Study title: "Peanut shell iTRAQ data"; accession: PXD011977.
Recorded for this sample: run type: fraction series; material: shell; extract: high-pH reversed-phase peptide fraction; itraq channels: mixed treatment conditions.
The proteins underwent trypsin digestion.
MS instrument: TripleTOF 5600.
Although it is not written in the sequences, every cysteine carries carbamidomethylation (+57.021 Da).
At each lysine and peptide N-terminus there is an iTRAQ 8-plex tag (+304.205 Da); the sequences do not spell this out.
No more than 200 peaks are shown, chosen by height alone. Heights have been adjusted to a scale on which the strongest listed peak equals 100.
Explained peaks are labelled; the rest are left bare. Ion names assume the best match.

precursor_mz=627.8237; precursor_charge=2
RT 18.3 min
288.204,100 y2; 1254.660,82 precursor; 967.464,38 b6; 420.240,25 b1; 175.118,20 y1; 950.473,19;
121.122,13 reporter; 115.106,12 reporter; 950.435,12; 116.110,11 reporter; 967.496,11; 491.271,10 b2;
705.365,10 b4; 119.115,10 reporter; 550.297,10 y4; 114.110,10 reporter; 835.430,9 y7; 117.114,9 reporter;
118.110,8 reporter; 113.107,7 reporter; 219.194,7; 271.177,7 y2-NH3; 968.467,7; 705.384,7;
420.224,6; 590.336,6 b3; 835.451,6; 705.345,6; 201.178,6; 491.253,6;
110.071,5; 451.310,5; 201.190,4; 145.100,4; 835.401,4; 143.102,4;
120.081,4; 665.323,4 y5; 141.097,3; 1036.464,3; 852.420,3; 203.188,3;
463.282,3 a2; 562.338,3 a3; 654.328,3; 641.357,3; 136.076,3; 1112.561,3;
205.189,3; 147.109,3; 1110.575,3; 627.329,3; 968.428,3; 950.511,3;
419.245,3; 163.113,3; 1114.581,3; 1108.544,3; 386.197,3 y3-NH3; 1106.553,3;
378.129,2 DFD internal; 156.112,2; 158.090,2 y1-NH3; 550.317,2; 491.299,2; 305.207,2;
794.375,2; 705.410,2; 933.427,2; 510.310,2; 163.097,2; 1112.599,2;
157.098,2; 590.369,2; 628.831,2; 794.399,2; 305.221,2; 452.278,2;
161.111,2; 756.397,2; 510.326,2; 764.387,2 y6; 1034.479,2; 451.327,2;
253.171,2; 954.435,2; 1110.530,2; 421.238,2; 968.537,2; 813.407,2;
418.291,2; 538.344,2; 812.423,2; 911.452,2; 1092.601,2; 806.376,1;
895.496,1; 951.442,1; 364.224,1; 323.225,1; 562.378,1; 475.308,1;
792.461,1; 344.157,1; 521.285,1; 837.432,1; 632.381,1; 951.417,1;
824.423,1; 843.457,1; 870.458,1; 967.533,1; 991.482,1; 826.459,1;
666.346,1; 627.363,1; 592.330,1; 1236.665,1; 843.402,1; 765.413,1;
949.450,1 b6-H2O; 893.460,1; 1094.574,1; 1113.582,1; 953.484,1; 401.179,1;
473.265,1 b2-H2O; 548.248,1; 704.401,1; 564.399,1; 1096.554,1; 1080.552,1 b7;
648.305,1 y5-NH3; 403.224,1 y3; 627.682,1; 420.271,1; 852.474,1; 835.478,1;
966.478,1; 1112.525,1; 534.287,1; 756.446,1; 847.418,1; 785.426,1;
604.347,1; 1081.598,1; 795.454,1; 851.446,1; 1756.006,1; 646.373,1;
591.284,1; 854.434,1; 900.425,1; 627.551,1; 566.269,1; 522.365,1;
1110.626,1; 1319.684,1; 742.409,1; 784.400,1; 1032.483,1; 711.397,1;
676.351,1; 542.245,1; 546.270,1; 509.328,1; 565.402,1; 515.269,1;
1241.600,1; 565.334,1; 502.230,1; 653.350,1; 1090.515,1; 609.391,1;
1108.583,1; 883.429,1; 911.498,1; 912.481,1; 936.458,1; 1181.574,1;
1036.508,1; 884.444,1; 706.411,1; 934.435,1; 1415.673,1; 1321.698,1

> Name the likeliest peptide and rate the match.
DAVDFDIR
Conf.: very high